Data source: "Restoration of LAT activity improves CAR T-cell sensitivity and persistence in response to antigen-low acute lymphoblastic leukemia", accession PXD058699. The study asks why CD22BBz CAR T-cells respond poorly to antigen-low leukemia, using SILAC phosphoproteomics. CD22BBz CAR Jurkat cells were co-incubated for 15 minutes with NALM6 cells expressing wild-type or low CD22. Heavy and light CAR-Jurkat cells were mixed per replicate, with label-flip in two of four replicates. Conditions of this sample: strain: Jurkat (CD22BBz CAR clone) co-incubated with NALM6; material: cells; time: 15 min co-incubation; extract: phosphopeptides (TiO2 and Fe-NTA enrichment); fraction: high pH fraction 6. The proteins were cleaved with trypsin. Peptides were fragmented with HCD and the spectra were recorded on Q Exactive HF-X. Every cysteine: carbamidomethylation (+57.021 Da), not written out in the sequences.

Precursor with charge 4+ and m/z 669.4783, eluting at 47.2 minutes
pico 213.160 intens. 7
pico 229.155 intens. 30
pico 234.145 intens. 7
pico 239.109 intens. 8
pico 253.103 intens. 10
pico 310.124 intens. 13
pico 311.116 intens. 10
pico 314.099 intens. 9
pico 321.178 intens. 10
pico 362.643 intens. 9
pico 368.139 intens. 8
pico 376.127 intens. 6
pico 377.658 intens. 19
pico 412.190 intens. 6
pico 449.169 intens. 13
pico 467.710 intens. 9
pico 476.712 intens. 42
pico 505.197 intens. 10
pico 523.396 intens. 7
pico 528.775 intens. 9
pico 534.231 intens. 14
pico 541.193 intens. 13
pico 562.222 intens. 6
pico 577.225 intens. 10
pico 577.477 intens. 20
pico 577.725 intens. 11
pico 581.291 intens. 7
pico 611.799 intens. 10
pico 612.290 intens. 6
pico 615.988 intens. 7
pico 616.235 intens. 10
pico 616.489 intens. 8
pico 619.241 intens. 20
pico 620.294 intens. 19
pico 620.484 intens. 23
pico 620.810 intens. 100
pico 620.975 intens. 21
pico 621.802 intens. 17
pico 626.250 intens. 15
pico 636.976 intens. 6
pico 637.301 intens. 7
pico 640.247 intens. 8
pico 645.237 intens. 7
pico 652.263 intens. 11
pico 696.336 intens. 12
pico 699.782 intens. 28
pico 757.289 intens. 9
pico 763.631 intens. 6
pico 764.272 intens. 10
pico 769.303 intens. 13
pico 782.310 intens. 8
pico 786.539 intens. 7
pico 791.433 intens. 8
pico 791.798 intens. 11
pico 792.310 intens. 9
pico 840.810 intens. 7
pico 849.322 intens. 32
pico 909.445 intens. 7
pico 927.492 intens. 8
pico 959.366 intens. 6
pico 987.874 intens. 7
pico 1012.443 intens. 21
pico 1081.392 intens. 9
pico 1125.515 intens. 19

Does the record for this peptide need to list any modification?
Yes; acetylation on the N-terminus, phosphorylation on S9 and phosphorylation on S12.

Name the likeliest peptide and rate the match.
[Acetyl]-MHGHGGYDS[Phospho]DFS[Phospho]DDERCGESSK
Certainty: near certain, 99%

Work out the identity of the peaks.
476.712 is y8++, 699.782 is y12-H3PO4++, 619.241 is b6, 626.250 is y11-H3PO4++, 541.193 is b10-H3PO4++, 449.169 is b8++, 310.124 is b6++, 505.197 is b4, 321.178 is y3, 311.116 is b2, 253.103 is b4++, 467.710 is y8-H2O++, 782.310 is b7, 368.139 is b3, 234.145 is y2, 562.222 is b5, 412.190 is y7++